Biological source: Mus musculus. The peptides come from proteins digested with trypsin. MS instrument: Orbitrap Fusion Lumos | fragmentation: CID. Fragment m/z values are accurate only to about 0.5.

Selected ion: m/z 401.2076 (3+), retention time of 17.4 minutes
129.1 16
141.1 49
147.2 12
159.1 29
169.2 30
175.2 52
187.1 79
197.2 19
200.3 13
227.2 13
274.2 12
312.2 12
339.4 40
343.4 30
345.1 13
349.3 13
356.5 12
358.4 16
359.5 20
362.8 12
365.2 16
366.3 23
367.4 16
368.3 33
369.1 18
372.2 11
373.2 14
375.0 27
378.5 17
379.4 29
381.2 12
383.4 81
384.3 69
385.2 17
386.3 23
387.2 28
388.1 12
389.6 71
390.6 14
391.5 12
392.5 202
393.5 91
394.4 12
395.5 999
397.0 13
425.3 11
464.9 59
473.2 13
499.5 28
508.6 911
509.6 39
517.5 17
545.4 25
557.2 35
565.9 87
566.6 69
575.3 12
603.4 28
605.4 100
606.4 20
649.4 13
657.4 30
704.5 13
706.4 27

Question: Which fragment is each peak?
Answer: y1 at 175.2, y7++ at 464.9, y8++ at 508.6, y9++ at 565.9, b2 at 187.1, a2 at 159.1, prec-H2O+++ at 395.5

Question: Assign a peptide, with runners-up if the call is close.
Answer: ADSSRPYLHR - almost certain, 99%

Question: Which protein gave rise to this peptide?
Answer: Hamartin (Tsc1, Q9EP53), residues 425 to 434.

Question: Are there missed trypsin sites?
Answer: There are none.